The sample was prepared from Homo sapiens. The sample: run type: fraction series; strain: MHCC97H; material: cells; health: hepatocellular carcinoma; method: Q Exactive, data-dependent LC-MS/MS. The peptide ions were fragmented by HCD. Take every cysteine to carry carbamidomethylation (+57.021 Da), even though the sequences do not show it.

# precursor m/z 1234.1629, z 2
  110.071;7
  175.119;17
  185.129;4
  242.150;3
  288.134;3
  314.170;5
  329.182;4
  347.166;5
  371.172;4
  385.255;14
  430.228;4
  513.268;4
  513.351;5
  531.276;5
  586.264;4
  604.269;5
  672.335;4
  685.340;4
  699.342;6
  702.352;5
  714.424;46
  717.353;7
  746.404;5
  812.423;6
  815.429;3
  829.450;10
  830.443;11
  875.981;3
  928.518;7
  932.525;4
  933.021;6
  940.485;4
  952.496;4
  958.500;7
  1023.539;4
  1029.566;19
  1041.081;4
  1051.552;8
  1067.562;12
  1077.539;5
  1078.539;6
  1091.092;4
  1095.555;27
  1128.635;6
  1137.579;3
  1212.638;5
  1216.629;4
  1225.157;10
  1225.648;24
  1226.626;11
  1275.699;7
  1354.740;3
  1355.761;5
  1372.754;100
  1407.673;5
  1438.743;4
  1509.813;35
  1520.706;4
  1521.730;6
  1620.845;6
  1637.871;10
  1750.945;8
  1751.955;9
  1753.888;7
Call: WTTSQLLQHPFVTVDSNKPIR
Assignment confidence: fairly confident, 90%
Modifications: none
Formula: C112H175N31O32
Precursor mass error: +3.8 ppm
Explained intensity: 82%
Bond coverage: 15 of 20
Organism: Homo sapiens
Order not shown by the fragments: W1-T2, T3-Q5, S16-N17, P19-I20
Interpreted peaks:
H immonium	110.071
y1	175.119
internal QL	242.150
b2	288.134
internal SQL	329.182
b3-H2O	371.172
y3	385.255
internal TSQL	430.228
y4	513.351
b5-H2O	586.264
b5	604.269
b6-H2O	699.342
y6	714.424
b6	717.353
y13-H2O++	746.404
b7-H2O	812.423
y7	829.450
b7	830.443
y15++	875.981
y8	928.518
y16++	932.525
y16++ iso1	933.021
b8-H2O	940.485
b8	958.500
y9	1029.566
a9	1067.562
b9-H2O	1077.539
b9-H2O iso1	1078.539
b9	1095.555
y10	1128.635
precursor-H2O++	1225.157
precursor-NH3++	1225.648
y11	1275.699
y12-H2O	1354.740
y12	1372.754
b12	1438.743
y13	1509.813
b14-H2O	1620.845
y14	1637.871
y15	1750.945
y15 iso1	1751.955
b15	1753.888